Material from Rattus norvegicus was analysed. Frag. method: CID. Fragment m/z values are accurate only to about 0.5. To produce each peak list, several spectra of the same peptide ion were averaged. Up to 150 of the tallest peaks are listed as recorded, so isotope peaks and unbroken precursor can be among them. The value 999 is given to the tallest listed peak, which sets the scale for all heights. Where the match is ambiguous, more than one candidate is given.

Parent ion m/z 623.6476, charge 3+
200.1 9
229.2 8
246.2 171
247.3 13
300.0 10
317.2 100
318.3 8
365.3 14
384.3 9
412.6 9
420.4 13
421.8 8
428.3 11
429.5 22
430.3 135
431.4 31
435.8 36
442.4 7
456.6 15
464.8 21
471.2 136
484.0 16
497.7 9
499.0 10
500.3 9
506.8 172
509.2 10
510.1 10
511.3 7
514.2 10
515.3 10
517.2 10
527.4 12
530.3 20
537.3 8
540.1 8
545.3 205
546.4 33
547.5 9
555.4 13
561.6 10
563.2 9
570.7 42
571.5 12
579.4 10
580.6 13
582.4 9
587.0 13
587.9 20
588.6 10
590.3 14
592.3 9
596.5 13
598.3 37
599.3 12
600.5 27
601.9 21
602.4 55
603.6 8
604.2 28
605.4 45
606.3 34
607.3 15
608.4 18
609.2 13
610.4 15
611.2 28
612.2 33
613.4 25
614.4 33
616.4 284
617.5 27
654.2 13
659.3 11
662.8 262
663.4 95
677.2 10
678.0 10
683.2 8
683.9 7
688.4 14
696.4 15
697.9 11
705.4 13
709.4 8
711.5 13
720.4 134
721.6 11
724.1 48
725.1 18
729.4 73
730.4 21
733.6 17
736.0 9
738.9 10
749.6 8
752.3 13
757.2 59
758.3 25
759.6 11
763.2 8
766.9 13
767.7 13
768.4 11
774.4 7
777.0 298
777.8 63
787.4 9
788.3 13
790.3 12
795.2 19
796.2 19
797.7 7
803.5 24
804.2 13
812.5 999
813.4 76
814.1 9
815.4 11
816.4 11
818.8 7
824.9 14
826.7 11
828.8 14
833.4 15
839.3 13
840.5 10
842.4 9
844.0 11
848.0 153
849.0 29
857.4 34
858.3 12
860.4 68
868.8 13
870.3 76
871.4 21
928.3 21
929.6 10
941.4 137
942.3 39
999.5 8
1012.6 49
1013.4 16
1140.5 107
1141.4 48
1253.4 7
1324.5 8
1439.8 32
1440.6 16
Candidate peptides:
1) C(+39.99)DRVDQLAAQLADLAAR, almost certain
Modified residues: cyclised carbamidomethylation on C1
Calculated monoisotopic mass: 1867.9210 Da
Taxon: Rattus norvegicus
Order not fixed by the main ion series: C1-Q6
Peak annotations:
| m/z | ion |
|---|---|
| 812.5 | b15^2+ |
| 777.0 | b14^2+ |
| 616.4 | y6 |
| 662.8 | b12^2+ |
| 545.3 | y5 |
| 506.8 | b9^2+ |
| 246.2 | y2 |
| 848.0 | b16^2+ |
| 941.4 | b8 |
| 471.2 | b8^2+ |
| 430.3 | y4 |
| 720.4 | b13^2+ |
| 1140.5 | b10 |
| 317.2 | y3 |
| 870.3 | b7 |
| 729.4 | y7 |
| 757.2 | b6 |
| 1141.4 | b10 M+1 |
| 942.3 | b8 M+1 |
| 598.3 | y6-H2O |
| 435.8 | b7^2+ |
| 857.4 | y8 |
| 546.4 | y5 M+1 |
| 612.2 | b5-NH3 |
| 1439.8 | b13 |
| 431.4 | y4 M+1 |
| 611.2 | b5-H2O |
| 617.5 | y6 M+1 |
| 758.3 | b6 M+1 |
| 803.5 | b15-H2O^2+ |
| 429.5 | y8^2+ |
| 730.4 | y7 M+1 |
| 464.8 | y9^2+ |
| 871.4 | b7 M+1 |
| 599.3 | y6-H2O M+1 |
| 858.3 | y8 M+1 |